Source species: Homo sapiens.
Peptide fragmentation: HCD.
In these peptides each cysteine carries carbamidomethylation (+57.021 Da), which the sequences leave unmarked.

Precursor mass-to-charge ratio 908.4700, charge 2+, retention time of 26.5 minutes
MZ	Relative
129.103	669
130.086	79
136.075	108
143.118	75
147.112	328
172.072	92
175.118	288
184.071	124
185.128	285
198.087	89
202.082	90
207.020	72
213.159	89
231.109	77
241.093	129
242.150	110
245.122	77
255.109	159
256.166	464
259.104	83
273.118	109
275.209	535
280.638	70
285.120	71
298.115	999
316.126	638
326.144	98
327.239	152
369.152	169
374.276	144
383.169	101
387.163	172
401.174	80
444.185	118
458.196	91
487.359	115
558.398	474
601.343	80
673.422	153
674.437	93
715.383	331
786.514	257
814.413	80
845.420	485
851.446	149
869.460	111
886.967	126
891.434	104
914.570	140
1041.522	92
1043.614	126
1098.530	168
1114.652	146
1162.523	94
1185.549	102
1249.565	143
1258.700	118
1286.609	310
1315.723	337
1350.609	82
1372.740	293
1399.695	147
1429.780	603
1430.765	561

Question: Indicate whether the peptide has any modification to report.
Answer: Yes, this peptide has carbamylation on the N-terminus.

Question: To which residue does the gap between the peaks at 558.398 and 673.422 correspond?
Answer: Subtraction gives 115.024, which matches the residue mass of aspartate (D) (115.027).

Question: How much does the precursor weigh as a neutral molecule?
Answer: That works out to 1814.925 Da: (m/z − 1.00728) × 2.

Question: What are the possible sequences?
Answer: [Carbamyl]-AGSGAGGGGSAEQLDALVKK
Reliability: highly likely, 90%
Runners-up: none close

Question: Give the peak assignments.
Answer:
y1-H2O	129.103
y1-NH3	130.086
y1	147.112
b2	172.072
int GSG-H2O	184.071
int AL	185.128
int GSG	202.082
int LV	213.159
a3	231.109
b3-H2O	241.093
int QL	242.150
b3	259.104
int GSGA	273.118
y2	275.209
b4-H2O	298.115
b4	316.126
b5-H2O	369.152
y3	374.276
b5	387.163
b6	444.185
y4	487.359
y5	558.398
y11^2	601.343
y6	673.422
y15^2	715.383
y7	786.514
y18-NH3^2	814.413
y19^2	851.446
y8	914.570
y9	1043.614
y10	1114.652
y12	1258.700
y13	1315.723
y14	1372.740
y15	1429.780

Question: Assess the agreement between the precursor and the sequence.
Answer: The expected m/z is 908.4634, making the error +7.3 ppm.

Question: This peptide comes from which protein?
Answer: Glutaredoxin-related protein 5, mitochondrial (GLRX5, Q86SX6), residues 32 to 51.

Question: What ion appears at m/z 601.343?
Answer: The ion at m/z 601.343 is y11^2, corresponding to the last 11 residues (SAEQLDALVKK), charge 2+.

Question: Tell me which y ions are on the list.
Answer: y1, y2, y3, y4, y5, y6, y7, y8, y9, y10, y11, y12, y13, y14, y15 and y19.